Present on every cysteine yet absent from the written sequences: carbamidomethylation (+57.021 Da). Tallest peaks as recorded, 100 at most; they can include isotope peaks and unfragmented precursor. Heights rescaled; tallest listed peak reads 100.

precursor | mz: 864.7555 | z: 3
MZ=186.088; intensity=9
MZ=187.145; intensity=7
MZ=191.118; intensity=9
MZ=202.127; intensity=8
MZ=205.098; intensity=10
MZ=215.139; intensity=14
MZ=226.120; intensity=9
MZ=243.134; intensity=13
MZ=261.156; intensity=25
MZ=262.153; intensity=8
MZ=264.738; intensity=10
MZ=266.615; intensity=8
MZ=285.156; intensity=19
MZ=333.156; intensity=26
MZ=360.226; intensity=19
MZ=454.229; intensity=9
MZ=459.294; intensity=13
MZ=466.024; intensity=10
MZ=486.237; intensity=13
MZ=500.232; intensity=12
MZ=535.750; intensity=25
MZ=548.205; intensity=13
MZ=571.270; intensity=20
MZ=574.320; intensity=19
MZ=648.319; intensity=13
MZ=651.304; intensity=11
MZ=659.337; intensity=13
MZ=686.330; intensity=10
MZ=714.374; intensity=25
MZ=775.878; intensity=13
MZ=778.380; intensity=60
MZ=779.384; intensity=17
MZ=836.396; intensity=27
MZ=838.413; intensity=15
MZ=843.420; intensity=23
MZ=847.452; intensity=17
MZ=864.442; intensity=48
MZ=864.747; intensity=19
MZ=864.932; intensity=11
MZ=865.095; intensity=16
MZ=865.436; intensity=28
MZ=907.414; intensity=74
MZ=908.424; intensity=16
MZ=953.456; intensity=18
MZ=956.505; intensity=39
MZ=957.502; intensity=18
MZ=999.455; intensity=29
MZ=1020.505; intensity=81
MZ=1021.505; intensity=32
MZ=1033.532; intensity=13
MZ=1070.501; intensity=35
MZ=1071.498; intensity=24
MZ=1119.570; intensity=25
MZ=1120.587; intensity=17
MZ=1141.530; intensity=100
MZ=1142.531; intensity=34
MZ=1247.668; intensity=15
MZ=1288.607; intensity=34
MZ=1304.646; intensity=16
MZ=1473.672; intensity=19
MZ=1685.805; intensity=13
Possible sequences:
1) TSPHLDGQYAAFGQVIEGM(ox)DVVNK 99%
Mods: oxidation on M19
Molecular formula: C113H174N30O38S
Theoretical neutral mass: 2591.2326 Da
Mass error: +4.7 ppm
Protein: Peptidyl-prolyl cis-trans isomerase (ANACAC_00836, B0MBA9)
Observed mass: 2591.245 Da
Residues whose order the peaks leave open: T1-D6, G7-Q8, G13-Q14, G18-M19, N23-K24
Fragment matches:
b11+	1141.530
y9+	1020.505
y8+	907.414
y7+	778.380
y9-CH4SO+	956.505
b10+	1070.501
b11+ 13C	1142.531
b12+	1288.607
y9+ 13C	1021.505
b9+	999.455
b8+	836.396
FGQ internal	333.156
y2+	261.156
b10++	535.750
y10+	1119.570
b10+ 13C	1071.498
b16++	843.420
b11++	571.270
y3+	360.226
b14+	1473.672
y5+	574.320
GQV internal	285.156
y9-CH4SO+ 13C	957.502
y7+ 13C	779.384
y8+ 13C	908.424
y12+	1304.646
IE-CO internal	215.139
b16+	1685.805
y4+	459.294
IE internal	243.134
b9++	500.232
b6+	651.304
FG internal	205.098
GQ internal	186.088

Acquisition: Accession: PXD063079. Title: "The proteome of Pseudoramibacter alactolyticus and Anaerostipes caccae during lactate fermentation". The study's record names Anaerostipes caccae and Pseudoramibacter alactolyticus. Conditions of this sample: material: cells; time: mid-exponential phase. Cleavage enzyme: trypsin. Instrument and fragmentation method: Q Exactive, HCD.